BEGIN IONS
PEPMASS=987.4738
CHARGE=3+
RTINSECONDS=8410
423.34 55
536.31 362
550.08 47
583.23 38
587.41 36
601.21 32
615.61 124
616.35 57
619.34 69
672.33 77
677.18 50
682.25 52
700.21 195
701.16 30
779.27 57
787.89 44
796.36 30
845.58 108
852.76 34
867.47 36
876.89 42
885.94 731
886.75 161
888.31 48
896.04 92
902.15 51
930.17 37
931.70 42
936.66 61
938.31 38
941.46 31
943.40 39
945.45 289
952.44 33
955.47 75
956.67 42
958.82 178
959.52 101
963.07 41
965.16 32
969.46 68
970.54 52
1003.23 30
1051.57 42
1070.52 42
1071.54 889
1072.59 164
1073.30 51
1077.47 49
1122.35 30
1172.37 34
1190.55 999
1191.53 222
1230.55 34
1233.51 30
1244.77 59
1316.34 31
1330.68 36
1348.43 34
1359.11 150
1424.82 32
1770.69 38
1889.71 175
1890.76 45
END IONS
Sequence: [TMT6plex]-EFNLDDNIPEDDSGVPT[Formyl]PEDAGK[TMT6plex]
Certainty: weak, 40%
Peak assignments: {"y4+": 619.34, "y6+": 845.58, "y6++": 423.34, "y8+": 1071.54, "y8++": 536.31, "y15+": 1770.69, "y15++": 885.94, "b7+": 1077.47, "b8+": 1190.55, "b13++": 867.47, "b14++": 896.04, "b15+": 1889.71, "y15-H2O++": 876.89, "b6-H2O+ or b15++": 945.45, "y8+ M+1": 1072.59, "b8+ M+1": 1191.53, "b15+ M+1": 1890.76}

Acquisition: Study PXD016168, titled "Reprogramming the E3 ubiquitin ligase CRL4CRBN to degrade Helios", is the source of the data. Organism(s): Homo sapiens. Sample details: run type: fraction series; strain: Jurkat; material: cells; health: T-cell acute lymphoblastic leukemia cell line; time: 4 hours; tmt channels: vehicle (DMSO) x3, ALV1 1 µM, ALV2 1 µM; fraction: 2. Peptides were generated by digestion with trypsin. Setup: Orbitrap Fusion Lumos, CID. The fragment scans are low resolution (about ±0.5 m/z).